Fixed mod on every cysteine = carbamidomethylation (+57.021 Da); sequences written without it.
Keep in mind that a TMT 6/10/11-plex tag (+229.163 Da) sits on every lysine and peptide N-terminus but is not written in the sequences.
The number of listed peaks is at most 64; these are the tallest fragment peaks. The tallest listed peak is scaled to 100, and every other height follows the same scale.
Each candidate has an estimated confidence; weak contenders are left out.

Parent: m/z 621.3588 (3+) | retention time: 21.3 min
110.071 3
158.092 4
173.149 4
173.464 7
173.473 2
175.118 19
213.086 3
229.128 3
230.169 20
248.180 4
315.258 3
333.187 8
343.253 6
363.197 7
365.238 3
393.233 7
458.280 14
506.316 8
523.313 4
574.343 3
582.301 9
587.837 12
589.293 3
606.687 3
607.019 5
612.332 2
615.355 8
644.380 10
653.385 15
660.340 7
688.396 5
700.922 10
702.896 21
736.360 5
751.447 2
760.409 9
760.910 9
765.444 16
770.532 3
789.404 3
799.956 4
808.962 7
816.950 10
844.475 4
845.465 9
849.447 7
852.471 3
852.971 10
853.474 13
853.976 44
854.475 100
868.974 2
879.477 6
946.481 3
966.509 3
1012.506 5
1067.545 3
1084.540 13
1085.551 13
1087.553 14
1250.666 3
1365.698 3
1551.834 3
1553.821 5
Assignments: y10++ = 702.896 | tag ion = 230.169 | y1+ = 175.118 | b9++ = 765.444 | b2+ = 458.280 | b6++ = 587.837 | b8++ = 700.922 | b7++ = 644.380 | y11++ iso1 = 760.910 | y11++ = 760.409 | prec-H2O+++ = 615.355 | y3+ = 333.187 | b10++ = 808.962 | b1+ = 343.253 | y6+ = 688.396 | y1-NH3+ = 158.092 | b10-H2O++ = 799.956 | b11++ = 844.475 | b5++ = 523.313 | a1+ = 315.258 | y2-NH3+ = 229.128 | y8+ = 946.481
Possible peptides:
1. IDTKEEILESAR (99%)
Modifications: only the fixed ones | Calculated monoisotopic mass: 1861.0562 Da | Precursor mass error: -0.9 ppm | Share of listed intensity explained: 35% | Bonds covered: 10 of 11 | Source protein: Mannan endo-1,6-alpha-mannosidase (CTHT_0020800, G0S3F2) | Protein positions: 36-47 | Organism: Chaetomium thermophilum | Neutral mass: 1861.055 Da
Looks chimeric with: YIFPESTR, charge 2, m/z 621.34; its peaks: y3+ = 363.197 | b2+ = 506.316 | y5+ = 589.293 | b3+ = 653.385 | y6+ = 736.360 | y7+ = 849.447 | b5+ = 879.477 | b6+ = 966.509

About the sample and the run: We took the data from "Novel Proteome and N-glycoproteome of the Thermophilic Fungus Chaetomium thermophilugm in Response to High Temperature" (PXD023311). Sample from Thermochaetoides thermophila. The sample: strain: CGMCC 3.17990; material: mycelium; medium: CCM medium; time: 3 days growth; temperature: 30, 50 and 55 °C mixed in one TMT set; fraction: 12. Cleavage enzyme: trypsin. Mass spectrometer: Q Exactive Plus. Fragmentation method: HCD.